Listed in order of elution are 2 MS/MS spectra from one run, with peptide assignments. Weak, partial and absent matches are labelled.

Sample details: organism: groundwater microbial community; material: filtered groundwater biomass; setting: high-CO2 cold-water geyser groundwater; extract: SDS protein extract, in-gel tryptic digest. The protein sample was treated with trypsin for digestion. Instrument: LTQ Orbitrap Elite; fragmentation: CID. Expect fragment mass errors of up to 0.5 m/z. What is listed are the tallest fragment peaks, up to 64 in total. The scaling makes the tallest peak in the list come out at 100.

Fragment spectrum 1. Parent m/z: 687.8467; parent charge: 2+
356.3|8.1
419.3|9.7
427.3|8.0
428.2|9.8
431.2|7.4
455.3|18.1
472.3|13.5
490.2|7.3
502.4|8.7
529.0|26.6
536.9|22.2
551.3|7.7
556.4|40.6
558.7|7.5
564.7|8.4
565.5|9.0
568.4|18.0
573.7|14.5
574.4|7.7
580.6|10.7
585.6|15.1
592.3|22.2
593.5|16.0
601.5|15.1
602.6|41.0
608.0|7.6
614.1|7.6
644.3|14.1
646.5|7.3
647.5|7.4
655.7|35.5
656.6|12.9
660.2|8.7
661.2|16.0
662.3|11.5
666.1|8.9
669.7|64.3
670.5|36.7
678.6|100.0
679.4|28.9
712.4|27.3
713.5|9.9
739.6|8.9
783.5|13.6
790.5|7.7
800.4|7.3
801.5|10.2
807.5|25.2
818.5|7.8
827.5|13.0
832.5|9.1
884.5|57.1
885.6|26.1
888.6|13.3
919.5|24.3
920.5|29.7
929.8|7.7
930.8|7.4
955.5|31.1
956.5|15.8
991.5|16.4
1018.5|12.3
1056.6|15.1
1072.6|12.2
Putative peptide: GLFTAGDGVGASGHK via the M+1 peak
Posterior probability: 0.99
Not ruled out: nothing close
Monoisotopic mass: 1372.6735 Da
Order taken from the database: G1-L2, G10-A11, S12-K15
Fragment ions:
m/z 419.3: b4+
m/z 428.2: y4+
m/z 472.3: b5-H2O+
m/z 490.2: b5+
m/z 529.0: y12++
m/z 556.4: y6+
m/z 602.6: y13++
m/z 644.3: b7-H2O+
m/z 655.7: y7+
m/z 656.6: y7+ isotope
m/z 678.6: prec-H2O++
m/z 712.4: y8+
m/z 713.5: y8+ isotope
m/z 790.5: a9+
m/z 800.4: b9-H2O+
m/z 818.5: b9+
m/z 827.5: y9+
m/z 884.5: y10+
m/z 885.6: y10+ isotope
m/z 955.5: y11+
m/z 956.5: y11+ isotope
m/z 1056.6: y12+
m/z 1072.6: b13-H2O+

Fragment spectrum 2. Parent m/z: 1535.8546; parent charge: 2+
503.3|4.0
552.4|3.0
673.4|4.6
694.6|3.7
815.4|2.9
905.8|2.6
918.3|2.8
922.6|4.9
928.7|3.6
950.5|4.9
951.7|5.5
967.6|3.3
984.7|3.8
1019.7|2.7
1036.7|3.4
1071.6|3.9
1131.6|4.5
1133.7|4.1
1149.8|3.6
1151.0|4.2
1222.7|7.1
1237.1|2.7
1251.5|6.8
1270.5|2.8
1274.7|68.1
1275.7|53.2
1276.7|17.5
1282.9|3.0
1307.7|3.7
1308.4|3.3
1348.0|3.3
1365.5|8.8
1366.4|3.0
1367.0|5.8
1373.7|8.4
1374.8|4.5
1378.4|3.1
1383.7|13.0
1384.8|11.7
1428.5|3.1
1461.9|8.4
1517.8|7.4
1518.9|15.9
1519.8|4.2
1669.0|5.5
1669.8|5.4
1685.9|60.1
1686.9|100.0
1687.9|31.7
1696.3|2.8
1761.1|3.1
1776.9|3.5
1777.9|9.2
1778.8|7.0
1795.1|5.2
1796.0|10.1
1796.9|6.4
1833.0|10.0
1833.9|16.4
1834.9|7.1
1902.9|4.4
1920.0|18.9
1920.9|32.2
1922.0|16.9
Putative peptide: LTQIIGPVVDISFPAGSVPN(+0.98)IYNAVVISGK via the M+1 peak
Posterior probability: 0.55
Not ruled out: LTQIIGPVVDISFPAGSVPNIYN(+0.98)AVVISGK via the M+1 peak (0.35)
Fragment ions under the best match:
m/z 503.3: y5+
m/z 552.4: b5-NH3+
m/z 673.4: y7+
m/z 950.5: y9+
m/z 1036.7: b10+
m/z 1131.6: b11-H2O+
m/z 1149.8: b11+
m/z 1222.7: y24++
m/z 1307.7: y26++
m/z 1383.7: b13+
m/z 1384.8: b13+ isotope
m/z 1461.9: y14+
m/z 1518.9: y15+
m/z 1519.8: y15+ isotope
m/z 1669.0: y17-H2O+
m/z 1686.9: y17+
m/z 1687.9: y17+ isotope
m/z 1776.9: b18-H2O+
m/z 1777.9: b18-NH3+
m/z 1778.8: b18-NH3+ isotope
m/z 1833.9: y18+
m/z 1834.9: y18+ isotope
m/z 1920.9: y19+
m/z 1922.0: y19+ isotope